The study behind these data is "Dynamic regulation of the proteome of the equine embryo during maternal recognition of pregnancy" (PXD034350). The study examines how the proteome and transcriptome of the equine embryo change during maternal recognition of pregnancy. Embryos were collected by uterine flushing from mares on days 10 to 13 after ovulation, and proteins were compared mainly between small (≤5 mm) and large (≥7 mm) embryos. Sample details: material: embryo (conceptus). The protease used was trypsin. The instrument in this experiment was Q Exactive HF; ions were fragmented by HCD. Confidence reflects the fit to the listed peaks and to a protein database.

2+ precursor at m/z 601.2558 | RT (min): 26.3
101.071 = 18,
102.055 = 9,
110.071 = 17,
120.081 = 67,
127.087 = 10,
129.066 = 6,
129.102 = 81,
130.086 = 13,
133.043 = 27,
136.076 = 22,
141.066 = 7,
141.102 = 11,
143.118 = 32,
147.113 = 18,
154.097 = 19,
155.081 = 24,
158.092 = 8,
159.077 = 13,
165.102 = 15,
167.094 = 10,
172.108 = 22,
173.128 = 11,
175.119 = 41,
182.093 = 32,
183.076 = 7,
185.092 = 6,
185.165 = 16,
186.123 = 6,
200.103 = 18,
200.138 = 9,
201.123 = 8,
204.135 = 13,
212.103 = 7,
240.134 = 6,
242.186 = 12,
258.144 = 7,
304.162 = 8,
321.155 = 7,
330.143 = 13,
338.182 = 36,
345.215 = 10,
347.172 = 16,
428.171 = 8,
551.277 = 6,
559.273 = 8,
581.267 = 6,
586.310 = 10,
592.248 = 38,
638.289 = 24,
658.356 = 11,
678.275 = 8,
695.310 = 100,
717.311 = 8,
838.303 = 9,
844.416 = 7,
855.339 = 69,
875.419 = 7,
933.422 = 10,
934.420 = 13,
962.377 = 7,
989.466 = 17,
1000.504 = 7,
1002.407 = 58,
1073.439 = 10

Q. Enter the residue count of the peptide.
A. A total of 10 residues.

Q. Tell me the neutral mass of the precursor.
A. 1200.497 Da, i.e. (m/z − 1.00728) × 2.

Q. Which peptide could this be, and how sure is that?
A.
1) QAFC(cam)GGNEYR | 99%

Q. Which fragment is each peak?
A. 175.119 (y(1) +R), 338.182 (y(2) +Y), 581.267 (y(4) +NE), 638.289 (y(5) +G), 695.310 (y(6) +G), 855.339 (y(7) +C(cam)), 428.171 (y(7) 2+), 1002.407 (y(8) +F), 1073.439 (y(9) +A), 200.103 (b(2) +QA), 347.172 (b(3) +F), 158.092 (y(1)-NH3), 321.155 (y(2)-NH3), 182.093 (b(2)-H2O), 183.076 (b(2)-NH3), 330.143 (b(3)-NH3), 101.071 (a(1)), 172.108 (a(2)), 592.248 (precursor-H2O 2+), 102.055 (imm. E), 120.081 (imm. F), 133.043 (imm. C(cam)), 136.076 (imm. Y)

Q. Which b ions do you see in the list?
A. b2 and b3.

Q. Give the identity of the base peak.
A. The ion y(6) gives the peak at m/z 695.310; it corresponds to the last 6 residues (GGNEYR), charge 1+.